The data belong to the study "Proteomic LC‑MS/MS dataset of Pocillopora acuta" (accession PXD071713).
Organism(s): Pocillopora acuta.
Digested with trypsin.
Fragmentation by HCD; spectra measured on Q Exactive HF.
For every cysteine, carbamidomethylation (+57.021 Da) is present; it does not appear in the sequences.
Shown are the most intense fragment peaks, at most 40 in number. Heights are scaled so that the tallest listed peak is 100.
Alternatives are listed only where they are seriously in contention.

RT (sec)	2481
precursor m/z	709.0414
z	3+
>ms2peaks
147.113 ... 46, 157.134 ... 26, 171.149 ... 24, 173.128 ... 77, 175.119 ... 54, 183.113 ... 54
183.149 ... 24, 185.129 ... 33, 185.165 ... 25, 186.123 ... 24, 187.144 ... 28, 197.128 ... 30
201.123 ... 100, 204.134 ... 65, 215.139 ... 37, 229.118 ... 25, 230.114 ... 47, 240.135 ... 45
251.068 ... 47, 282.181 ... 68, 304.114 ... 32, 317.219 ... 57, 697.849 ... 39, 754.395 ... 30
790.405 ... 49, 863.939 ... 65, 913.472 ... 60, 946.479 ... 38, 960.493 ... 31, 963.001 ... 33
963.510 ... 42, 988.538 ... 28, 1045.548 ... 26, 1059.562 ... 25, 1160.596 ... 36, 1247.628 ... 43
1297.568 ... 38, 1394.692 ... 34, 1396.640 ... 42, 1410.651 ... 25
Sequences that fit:
* TQGFLALFSGDTGEIKGEVR, good, 90%
Modified residues: none | Calculated monoisotopic mass: 2124.0851 Da | Matched intensity: 19% | Cleavages seen: 7 of 19 | Residues the ladder does not order: T1-Q2, G3-A6, G10-D11, T12-V19
Assignments: 175.119: y1; 988.538: y9; 1160.596: y11; 1247.628: y12; 1394.692: y13; 697.849: y13 2+; 754.395: y14 2+; 230.114: b2